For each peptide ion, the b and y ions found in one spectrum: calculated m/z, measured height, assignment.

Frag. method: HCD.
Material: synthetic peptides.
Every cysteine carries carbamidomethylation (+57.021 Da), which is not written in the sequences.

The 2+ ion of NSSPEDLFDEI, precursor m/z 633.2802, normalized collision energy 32
132.102; 999 = y1
202.082; 857 = b2
261.145; 184 = y2
376.171; 210 = y3
630.237; 251 = b6
743.321; 329 = b7
1005.416; 184 = b9

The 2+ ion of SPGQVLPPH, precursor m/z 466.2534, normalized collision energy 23
156.077; 350 = y1
185.092; 177 = b2
253.130; 293 = y2
350.182; 999 = y3
370.172; 175 = b4
422.737; 344 = y8²⁺
463.266; 431 = y4
469.241; 175 = b5
562.335; 323 = y5
582.325; 423 = b6
747.415; 309 = y7

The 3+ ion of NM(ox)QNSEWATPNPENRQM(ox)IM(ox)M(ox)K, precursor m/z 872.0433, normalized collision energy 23
147.113; 25 = y1
262.086; 625 = b2
294.148; 34 = y2
390.144; 186 = b3
441.184; 29 = y3
504.187; 192 = b4
550.256; 29 = y8²⁺
554.268; 29 = y4
591.219; 93 = b5
663.304; 177 = y10²⁺
720.262; 103 = b6
768.852; 999 = y12²⁺
819.376; 625 = y13²⁺
829.362; 104 = y6
854.894; 645 = y14²⁺
906.341; 67 = b7
947.934; 614 = y15²⁺
957.413; 33 = b16²⁺
977.378; 80 = b8
1012.455; 218 = y16²⁺
1055.971; 321 = y17²⁺
1078.426; 110 = b9
1112.993; 410 = y18²⁺
1177.022; 425 = y19²⁺
1536.697; 34 = y12

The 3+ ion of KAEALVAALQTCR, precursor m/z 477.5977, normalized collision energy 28
175.119; 63 = y1
200.139; 8 = b2
218.602; 16 = y3²⁺
282.632; 56 = y4²⁺
306.689; 51 = b6²⁺
329.182; 14 = b3
335.150; 88 = y2
339.174; 102 = y5²⁺
342.208; 178 = b7²⁺
374.692; 14 = y6²⁺
377.727; 74 = b8²⁺
400.219; 49 = b4
410.211; 11 = y7²⁺
434.269; 10 = b9²⁺
436.197; 531 = y3
513.303; 338 = b5
548.822; 8 = b11²⁺
564.256; 999 = y4
612.372; 437 = b6
677.340; 413 = y5
683.409; 474 = b7
748.377; 242 = y6
754.446; 654 = b8
819.414; 166 = y7
867.530; 70 = b9
918.483; 6 = y8
995.588; 7 = b10

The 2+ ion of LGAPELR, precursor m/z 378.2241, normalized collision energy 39
171.113; 534 = b2
175.119; 999 = y1
257.653; 199 = y4²⁺
288.203; 622 = y2
417.246; 162 = y3
514.298; 367 = y4
585.336; 127 = y5
642.357; 539 = y6

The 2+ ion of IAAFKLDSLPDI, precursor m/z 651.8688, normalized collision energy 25
132.102; 19 = y1
185.128; 141 = b2
247.129; 27 = y2
256.166; 45 = b3
344.182; 999 = y3
403.234; 17 = b4
423.740; 2 = b8²⁺
457.266; 27 = y4
480.282; 12 = b9²⁺
524.290; 1 = y9²⁺
528.808; 10 = b10²⁺
531.329; 14 = b5
544.298; 5 = y5
559.808; 7 = y10²⁺
586.322; 38 = b11²⁺
595.327; 4 = y11²⁺
644.413; 24 = b6
659.325; 2 = y6
759.440; 32 = b7
772.409; 7 = y7
846.472; 60 = b8
900.504; 29 = y8
959.556; 512 = b9
1047.572; 35 = y9
1118.609; 101 = y10
1171.636; 45 = b11
1189.646; 32 = y11

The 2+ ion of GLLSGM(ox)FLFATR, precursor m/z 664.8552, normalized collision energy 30
171.113; 415 = b2
175.119; 127 = y1
276.167; 140 = y2
284.197; 255 = b3
347.204; 305 = y3
371.229; 109 = b4
451.234; 58 = y7²⁺
494.272; 411 = y4
523.260; 67 = y9²⁺
579.802; 196 = y10²⁺
607.356; 282 = y5
722.354; 28 = b7
754.425; 446 = y6
901.460; 84 = y7
958.482; 518 = y8
982.507; 289 = b9
1045.514; 999 = y9
1158.598; 167 = y10

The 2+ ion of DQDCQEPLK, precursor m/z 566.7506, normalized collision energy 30
147.113; 227 = y1
244.093; 304 = b2
260.197; 67 = y2
357.250; 605 = y3
359.120; 96 = b3
387.694; 10 = y6²⁺
486.292; 137 = y4
509.237; 10 = y8²⁺
614.351; 138 = y5
647.209; 13 = b5
774.381; 309 = y6
776.252; 31 = b6
889.408; 999 = y7

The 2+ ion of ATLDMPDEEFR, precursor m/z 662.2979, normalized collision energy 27
173.092; 145 = b2
175.119; 23 = y1
286.176; 11 = b3
322.187; 49 = y2
396.680; 68 = y6²⁺
401.203; 196 = b4
451.230; 23 = y3
462.200; 88 = y7²⁺
532.244; 53 = b5
576.255; 22 = y9²⁺
580.273; 81 = y4
626.779; 6 = y10²⁺
695.299; 42 = y5
792.352; 999 = y6
923.393; 247 = y7
1038.420; 357 = y8
1151.504; 125 = y9

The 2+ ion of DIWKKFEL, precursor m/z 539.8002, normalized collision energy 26
132.102; 82 = y1
229.118; 304 = b2
261.145; 32 = y2
408.213; 32 = y3
409.732; 21 = b6²⁺
415.198; 63 = b3
425.745; 999 = y6²⁺
474.253; 292 = b7²⁺
482.287; 355 = y7²⁺
536.308; 227 = y4
543.293; 24 = b4
664.403; 367 = y5
671.388; 82 = b5
818.456; 98 = b6
850.482; 828 = y6
947.499; 81 = b7

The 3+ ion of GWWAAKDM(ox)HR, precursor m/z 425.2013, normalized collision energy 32
175.119; 677 = y1
244.108; 758 = b2
287.624; 21 = y4²⁺
312.178; 181 = y2
351.671; 369 = y5²⁺
387.190; 709 = y6²⁺
422.708; 999 = y7²⁺
459.213; 268 = y3
515.748; 719 = y8²⁺
574.240; 589 = y4
702.335; 318 = y5
773.372; 431 = y6
844.409; 227 = y7

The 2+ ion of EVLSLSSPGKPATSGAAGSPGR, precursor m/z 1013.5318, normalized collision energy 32
175.119; 65 = y1
229.118; 212 = b2
232.140; 60 = y2
329.193; 128 = y3
342.202; 111 = b3
416.225; 30 = y4
429.234; 123 = b4
514.760; 18 = y12²⁺
542.318; 54 = b5
544.284; 55 = y6
578.807; 26 = y13²⁺
615.321; 18 = y7
629.350; 33 = b6
655.844; 234 = y15²⁺
672.342; 77 = y8
699.360; 109 = y16²⁺
716.383; 20 = b7
742.876; 59 = y17²⁺
759.374; 83 = y9
799.418; 69 = y18²⁺
813.435; 21 = b8
842.934; 97 = y19²⁺
860.422; 59 = y10
899.476; 103 = y20²⁺
931.459; 30 = y11
949.010; 16 = y21²⁺
998.552; 38 = b10
1028.512; 999 = y12
1156.607; 47 = y13
1213.628; 86 = y14
1310.681; 676 = y15
1397.713; 167 = y16
1484.745; 290 = y17
1597.829; 37 = y18
1684.861; 55 = y19

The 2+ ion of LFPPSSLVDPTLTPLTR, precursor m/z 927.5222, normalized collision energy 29
175.119; 7 = y1
261.160; 20 = b2
486.303; 20 = y4
587.351; 18 = y5
742.413; 5 = b7
748.920; 22 = y14²⁺
797.446; 999 = y15²⁺
841.482; 5 = b8
870.980; 9 = y16²⁺
898.536; 179 = y8
1013.563; 57 = y9
1112.631; 41 = y10
1225.715; 10 = y11
1312.747; 12 = y12
1496.832; 37 = y14
1593.885; 14 = y15

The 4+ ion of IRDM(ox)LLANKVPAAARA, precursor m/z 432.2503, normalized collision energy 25
246.156; 12 = y2
266.631; 95 = b4²⁺
270.192; 10 = b2
278.664; 206 = y6²⁺
317.193; 76 = y3
323.173; 93 = b5²⁺
357.871; 14 = b9³⁺
361.221; 14 = y11³⁺
379.715; 38 = b6²⁺
388.230; 241 = y4
392.245; 37 = y8²⁺
415.234; 16 = b7²⁺
449.267; 101 = y9²⁺
459.267; 174 = y5
472.255; 13 = b8²⁺
484.785; 406 = y10²⁺
532.255; 259 = b4
536.303; 68 = b9²⁺
538.303; 39 = y15³⁺
541.327; 133 = y11²⁺
556.320; 999 = y6
585.837; 226 = b10²⁺
597.870; 30 = y12²⁺
645.339; 481 = b5
655.389; 151 = y7
669.882; 30 = b12²⁺
758.423; 76 = b6
783.484; 20 = y8
829.460; 46 = b7
943.503; 53 = b8